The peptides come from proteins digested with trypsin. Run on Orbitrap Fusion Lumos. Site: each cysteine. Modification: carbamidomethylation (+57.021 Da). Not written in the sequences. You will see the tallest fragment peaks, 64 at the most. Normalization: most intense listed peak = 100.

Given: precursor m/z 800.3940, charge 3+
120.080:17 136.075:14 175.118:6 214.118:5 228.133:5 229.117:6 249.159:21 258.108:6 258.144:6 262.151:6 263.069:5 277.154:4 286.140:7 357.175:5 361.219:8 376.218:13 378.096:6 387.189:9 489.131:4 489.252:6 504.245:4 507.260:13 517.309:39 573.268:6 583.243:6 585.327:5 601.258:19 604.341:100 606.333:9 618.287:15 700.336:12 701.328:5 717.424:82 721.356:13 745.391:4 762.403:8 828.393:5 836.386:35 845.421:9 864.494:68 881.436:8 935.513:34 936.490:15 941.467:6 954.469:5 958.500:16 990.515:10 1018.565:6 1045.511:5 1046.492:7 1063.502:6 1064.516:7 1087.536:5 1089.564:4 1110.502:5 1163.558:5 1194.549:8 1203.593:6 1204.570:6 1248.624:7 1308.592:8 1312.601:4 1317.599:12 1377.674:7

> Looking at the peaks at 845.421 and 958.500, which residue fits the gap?
Measured gap 113.079 versus residue mass 113.084: a match to leucine or isoleucine (L/I).

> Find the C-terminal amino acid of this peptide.
Arginine, R.

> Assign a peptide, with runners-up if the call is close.
#1 VGEAFNVQLEDDM(ox)AFLSGVVSR | 99%

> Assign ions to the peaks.
120.080 [imm F], 175.118 [y1], 214.118 [NV internal], 228.133 [VQ internal], 258.108 [GEA internal], 258.144 [a3], 262.151 [y2], 263.069 [DM(ox) internal], 286.140 [b3], 357.175 [b4], 361.219 [y3], 378.096 [DDM(ox) internal], 504.245 [b5], 517.309 [y5], 601.258 [b6-17], 604.341 [y6], 618.287 [b6], 700.336 [b7-17], 717.424 [y7], 828.393 [b8-17], 845.421 [b8], 864.494 [y8], 941.467 [b9-17], 958.500 [b9], 1018.565 [y10-64], 1087.536 [b10], 1248.624 [y12-64], 1317.599 [b12]

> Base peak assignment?
m/z 604.341 is identified as y6, representing the last 6 residues (SGVVSR), charge 1+.

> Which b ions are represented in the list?
b3, b4, b5, b6, b8, b9, b10 and b12.